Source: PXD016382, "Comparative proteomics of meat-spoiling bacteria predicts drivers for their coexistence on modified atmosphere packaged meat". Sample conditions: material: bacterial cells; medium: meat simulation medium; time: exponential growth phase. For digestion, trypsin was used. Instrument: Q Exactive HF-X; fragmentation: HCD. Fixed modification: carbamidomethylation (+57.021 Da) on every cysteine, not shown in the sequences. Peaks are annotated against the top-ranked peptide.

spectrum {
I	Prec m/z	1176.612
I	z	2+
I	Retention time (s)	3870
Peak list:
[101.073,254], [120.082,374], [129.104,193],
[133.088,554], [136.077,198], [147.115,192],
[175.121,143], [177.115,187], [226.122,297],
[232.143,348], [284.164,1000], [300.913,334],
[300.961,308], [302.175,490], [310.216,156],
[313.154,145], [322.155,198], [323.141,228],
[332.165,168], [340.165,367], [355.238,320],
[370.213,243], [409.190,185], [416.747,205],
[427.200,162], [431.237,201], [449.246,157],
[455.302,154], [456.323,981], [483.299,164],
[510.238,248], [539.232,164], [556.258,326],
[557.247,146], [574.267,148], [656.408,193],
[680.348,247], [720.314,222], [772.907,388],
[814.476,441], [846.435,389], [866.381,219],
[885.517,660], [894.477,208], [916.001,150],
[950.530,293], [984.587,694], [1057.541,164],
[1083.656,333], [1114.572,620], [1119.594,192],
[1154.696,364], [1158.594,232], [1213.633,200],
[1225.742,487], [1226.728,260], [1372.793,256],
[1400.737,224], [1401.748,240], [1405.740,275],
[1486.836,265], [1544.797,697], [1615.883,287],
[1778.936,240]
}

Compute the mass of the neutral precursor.
2351.209 Da, the result of (m/z minus 1.00728) times 2.

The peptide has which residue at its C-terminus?
Lysine, i.e. K.

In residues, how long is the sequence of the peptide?
22 amino acid residues.

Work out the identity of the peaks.
147.115 y1, 456.323 y4, 656.408 y6, 814.476 y8, 885.517 y9, 984.587 y10, 1083.656 y11, 1154.696 y12, 1225.742 y13, 1372.793 y14, 1486.836 y15, 1615.883 y16, 1778.936 y17, 1119.594 y21 2+, 340.165 b3, 427.200 b4, 574.267 b5, 866.381 b7, 129.104 y1-H2O, 322.155 b3-H2O, 323.141 b3-NH3, 409.190 b4-H2O, 556.258 b5-H2O, 557.247 b5-NH3, 720.314 b6-NH3, 310.216 internal-PIV, 313.154 internal-PQS, 101.073 imm. Q, 120.082 imm. F, 136.077 imm. Y

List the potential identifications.
* NPQSFYENFAAVVAGTAEPIVK: secure

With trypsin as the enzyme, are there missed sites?
No, none.